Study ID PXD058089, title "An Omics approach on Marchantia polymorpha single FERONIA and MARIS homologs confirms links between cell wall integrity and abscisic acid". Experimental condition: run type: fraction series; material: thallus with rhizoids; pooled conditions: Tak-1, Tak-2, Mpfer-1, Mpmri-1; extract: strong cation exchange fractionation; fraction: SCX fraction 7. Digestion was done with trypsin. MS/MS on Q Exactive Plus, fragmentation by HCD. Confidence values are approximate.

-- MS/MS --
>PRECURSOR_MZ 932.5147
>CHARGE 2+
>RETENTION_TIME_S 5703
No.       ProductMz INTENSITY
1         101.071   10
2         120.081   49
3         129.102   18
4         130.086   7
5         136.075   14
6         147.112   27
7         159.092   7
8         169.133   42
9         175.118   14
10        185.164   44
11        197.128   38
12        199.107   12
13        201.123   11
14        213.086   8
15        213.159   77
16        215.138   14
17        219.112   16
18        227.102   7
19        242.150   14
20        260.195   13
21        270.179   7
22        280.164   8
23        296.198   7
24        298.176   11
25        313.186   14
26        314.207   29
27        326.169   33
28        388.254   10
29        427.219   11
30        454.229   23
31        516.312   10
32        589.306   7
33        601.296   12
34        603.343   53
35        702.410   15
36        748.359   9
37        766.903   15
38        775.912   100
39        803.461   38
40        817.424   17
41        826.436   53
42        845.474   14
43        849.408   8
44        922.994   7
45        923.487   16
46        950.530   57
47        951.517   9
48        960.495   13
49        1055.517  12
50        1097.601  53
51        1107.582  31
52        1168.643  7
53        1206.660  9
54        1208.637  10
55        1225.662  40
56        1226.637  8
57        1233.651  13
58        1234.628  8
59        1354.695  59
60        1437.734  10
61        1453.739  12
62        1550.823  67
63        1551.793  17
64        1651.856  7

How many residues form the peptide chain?
16 amino acid residues.

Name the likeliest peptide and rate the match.
VLTPVEQFFTVSQQLK
Assignment confidence: 0.99

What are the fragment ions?
147.112,y1+ +K
260.195,y2+ +L
388.254,y3+ +Q
516.312,y4+ +Q
603.343,y5+ +S
702.410,y6+ +V
803.461,y7+ +T
950.530,y8+ +F
1097.601,y9+ +F
1225.662,y10+ +Q
1354.695,y11+ +E
1550.823,y13+ +PV
775.912,y13++
1651.856,y14+ +T
826.436,y14++
213.159,b2+ +VL
314.207,b3+ +T
129.102,y1-H2O+
130.086,y1-NH3+
1208.637,y10-NH3+
766.903,y13-H2O++
817.424,y14-H2O++
296.198,b3-H2O+
185.164,a2+
169.133,internal PV-CO
197.128,internal PV
199.107,internal TP
201.123,internal TV
215.138,internal LT
242.150,internal QL
280.164,internal TPV-H2O
298.176,internal TPV
326.169,internal PVE
427.219,internal TPVE
454.229,internal PVEQ
601.296,internal PVEQF
101.071,imm. Q
120.081,imm. F

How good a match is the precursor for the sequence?
With a calculated m/z of 932.5144, the error comes to +0.3 ppm.